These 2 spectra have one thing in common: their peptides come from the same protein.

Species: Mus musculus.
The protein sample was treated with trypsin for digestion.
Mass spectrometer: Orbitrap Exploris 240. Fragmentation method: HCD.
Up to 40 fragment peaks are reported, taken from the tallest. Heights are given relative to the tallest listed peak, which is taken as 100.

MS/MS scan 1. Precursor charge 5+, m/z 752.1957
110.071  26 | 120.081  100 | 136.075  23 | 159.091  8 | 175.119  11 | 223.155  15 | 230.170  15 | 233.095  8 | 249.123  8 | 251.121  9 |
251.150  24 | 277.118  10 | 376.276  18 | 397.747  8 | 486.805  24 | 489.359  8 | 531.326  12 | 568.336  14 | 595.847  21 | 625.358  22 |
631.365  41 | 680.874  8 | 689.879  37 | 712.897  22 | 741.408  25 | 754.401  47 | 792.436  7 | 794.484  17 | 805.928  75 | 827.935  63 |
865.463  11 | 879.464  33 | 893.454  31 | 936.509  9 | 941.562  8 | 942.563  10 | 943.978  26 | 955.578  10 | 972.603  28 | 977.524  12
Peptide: HLWK[TMT6plex]PAVEAYGEFLTMFEENYPETLK[TMT6plex]R (0.99)
Ion assignments: [(175.119, "y(1)"), (972.603, "y(6)"), (486.805, "y(6)^2"), (568.336, "y(7)^2"), (625.358, "y(8)^2"), (689.879, "y(9)^2"), (754.401, "y(10)^2"), (827.935, "y(11)^2"), (893.454, "y(12)^2"), (943.978, "y(13)^2"), (251.150, "b(2)"), (794.484, "b(4)"), (397.747, "b(4)^2"), (531.326, "b(7)^2"), (595.847, "b(8)^2"), (631.365, "b(9)^2"), (712.897, "b(10)^2"), (741.408, "b(11)^2"), (805.928, "b(12)^2"), (879.464, "b(13)^2"), (955.578, "y(6)-NH3"), (680.874, "y(9)-H2O^2"), (977.524, "b(15)-H2O^2"), (223.155, "a(2)"), (233.095, "internal-TM"), (249.123, "internal-EF-CO"), (277.118, "internal-EF"), (110.071, "imm(H)"), (120.081, "imm(F)"), (136.075, "imm(Y)"), (159.091, "imm(W)"), (230.170, "tag ion")]

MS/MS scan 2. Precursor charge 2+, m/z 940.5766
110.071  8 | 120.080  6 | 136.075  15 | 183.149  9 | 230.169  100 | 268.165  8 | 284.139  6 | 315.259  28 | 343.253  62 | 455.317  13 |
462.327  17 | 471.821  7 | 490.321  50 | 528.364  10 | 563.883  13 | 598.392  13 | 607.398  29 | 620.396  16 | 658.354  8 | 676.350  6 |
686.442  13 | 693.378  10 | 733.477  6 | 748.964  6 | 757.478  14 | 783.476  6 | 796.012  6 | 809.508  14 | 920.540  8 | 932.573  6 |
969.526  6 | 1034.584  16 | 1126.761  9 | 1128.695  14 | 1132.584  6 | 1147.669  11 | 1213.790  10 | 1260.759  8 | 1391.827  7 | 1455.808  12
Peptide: [TMT6plex]-LFPVAYNLIK[TMT6plex]PF (0.99)
Ion assignments: [(620.396, "y(3)"), (733.477, "y(4)"), (343.253, "b(1)"), (490.321, "b(2)"), (686.442, "b(4)"), (757.478, "b(5)"), (920.540, "b(6)"), (1034.584, "b(7)"), (1147.669, "b(8)"), (1260.759, "b(9)"), (809.508, "b(10)^2"), (315.259, "a(1)"), (462.327, "a(2)"), (268.165, "internal-PVA"), (455.317, "internal-K[TMT6plex]P"), (658.354, "internal-PVAYNL"), (120.080, "imm(F)"), (136.075, "imm(Y)"), (230.169, "tag ion")]

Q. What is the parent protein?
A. SEC14-like protein 2 (Sec14l2, Q99J08).

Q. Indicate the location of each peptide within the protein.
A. HLWKPAVEAYGEFLTMFEENYPETLKR (162-188), LFPVAYNLIKPF (197-208).

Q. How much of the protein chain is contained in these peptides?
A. 39 of 403 residues (10%).